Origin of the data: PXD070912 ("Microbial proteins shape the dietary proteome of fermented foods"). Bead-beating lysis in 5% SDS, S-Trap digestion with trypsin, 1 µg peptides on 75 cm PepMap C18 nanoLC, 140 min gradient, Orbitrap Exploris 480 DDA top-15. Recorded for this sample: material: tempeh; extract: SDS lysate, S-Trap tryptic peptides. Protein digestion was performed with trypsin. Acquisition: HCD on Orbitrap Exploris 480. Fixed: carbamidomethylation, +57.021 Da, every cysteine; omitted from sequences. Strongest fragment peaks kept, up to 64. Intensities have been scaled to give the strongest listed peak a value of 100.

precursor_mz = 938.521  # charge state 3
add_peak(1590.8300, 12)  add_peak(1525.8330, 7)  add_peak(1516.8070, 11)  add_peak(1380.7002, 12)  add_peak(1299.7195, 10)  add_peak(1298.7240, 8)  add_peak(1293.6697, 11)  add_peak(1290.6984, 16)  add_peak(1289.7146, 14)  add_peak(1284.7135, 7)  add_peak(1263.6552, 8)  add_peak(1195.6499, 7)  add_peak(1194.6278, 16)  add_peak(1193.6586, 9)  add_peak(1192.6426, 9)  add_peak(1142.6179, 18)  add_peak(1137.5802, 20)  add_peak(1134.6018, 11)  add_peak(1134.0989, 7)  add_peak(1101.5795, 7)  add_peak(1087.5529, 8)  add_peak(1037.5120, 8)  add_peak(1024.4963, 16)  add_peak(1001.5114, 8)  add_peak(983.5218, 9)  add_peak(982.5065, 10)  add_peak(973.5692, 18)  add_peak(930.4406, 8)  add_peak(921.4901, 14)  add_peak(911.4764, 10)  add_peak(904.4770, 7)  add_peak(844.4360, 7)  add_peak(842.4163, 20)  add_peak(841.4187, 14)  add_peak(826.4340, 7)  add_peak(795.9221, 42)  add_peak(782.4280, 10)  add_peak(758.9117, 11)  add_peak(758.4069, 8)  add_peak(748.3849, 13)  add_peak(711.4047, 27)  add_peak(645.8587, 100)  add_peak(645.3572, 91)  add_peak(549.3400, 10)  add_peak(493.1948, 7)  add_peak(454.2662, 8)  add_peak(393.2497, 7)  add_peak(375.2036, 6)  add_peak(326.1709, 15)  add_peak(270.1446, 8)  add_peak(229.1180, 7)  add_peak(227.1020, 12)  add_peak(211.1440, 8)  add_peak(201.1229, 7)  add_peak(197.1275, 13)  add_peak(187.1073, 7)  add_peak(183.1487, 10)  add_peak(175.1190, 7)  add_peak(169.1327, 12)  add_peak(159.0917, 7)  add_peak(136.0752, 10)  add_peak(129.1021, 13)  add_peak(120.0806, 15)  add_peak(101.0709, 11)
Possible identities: {"VEPVPVPALAPVEPEPPLAEAPPLEQK": 0.90}
Modified residues: none
Elemental formula: C131H209N29O39
Theoretical neutral mass: 2812.5262 Da
Share of listed intensity explained: 45%
Bond coverage: 10 of 26
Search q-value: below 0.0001
Measured neutral mass: 2812.541 Da
Ions assigned: 101.0709 [immonium Q] | 129.1021 [y1-H2O] | 201.1229 [a2] | 229.1180 [b2] | 326.1709 [b3] | 393.2497 [internal PVPV] | 549.3400 [internal PVPALA] | 645.3572 [y12^2] | 645.8587 [y12^2 iso1] | 711.4047 [y6] | 758.4069 [y14^2] | 758.9117 [y14^2 iso1] | 782.4280 [y7] | 911.4764 [y8] | 973.5692 [b10] | 982.5065 [y9] | 1192.6426 [y11] | 1284.7135 [y25-NH3^2] | 1289.7146 [y12] | 1298.7240 [b13] | 1299.7195 [b13 iso1]